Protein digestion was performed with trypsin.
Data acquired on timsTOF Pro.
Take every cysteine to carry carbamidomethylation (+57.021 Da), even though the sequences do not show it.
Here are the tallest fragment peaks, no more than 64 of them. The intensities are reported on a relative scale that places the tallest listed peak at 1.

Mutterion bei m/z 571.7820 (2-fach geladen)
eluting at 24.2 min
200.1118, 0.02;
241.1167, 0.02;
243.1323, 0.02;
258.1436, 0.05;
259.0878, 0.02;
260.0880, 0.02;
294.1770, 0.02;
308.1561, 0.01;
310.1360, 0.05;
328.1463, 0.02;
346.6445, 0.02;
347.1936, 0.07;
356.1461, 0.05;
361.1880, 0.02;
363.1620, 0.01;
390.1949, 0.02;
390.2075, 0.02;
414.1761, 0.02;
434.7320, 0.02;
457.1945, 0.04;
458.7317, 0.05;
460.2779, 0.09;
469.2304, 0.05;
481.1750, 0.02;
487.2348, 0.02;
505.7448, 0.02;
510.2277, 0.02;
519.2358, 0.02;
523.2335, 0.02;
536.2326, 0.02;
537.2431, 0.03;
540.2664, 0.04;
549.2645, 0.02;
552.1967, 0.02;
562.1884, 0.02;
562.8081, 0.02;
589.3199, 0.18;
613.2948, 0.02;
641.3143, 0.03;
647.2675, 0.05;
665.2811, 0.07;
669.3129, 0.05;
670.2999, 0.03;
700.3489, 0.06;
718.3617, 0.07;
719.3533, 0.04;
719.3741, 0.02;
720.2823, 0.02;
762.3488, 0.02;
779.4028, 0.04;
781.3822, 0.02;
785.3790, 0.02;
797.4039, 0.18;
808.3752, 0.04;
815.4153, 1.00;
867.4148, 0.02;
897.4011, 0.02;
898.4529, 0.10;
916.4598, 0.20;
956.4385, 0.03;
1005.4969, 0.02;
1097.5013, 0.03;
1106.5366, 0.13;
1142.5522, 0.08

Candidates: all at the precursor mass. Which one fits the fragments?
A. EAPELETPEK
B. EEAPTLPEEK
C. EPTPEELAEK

Choose C, EPTPEELAEK. Matches (b and y ions) = 3 for A, 3 for B and 9 for C.

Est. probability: 0.99
Fragment ions: 243.13 = int. EL, 258.14 = y2-H2O, 310.14 = b3-H2O, 328.15 = b3, 347.19 = y3, 356.15 = int. PEE, 457.19 = int. TPEE, 458.73 = y8^2, 460.28 = y4, 469.23 = int. PEEL, 536.23 = b5-H2O, 540.27 = int. PEELA, 589.32 = y5, 665.28 = b6-H2O, 669.31 = int. PEELAE, 700.35 = y6-H2O, 718.36 = y6, 797.40 = y7-H2O, 815.42 = y7, 867.41 = b8, 898.45 = y8-H2O, 916.46 = y8, 1142.55 = precursor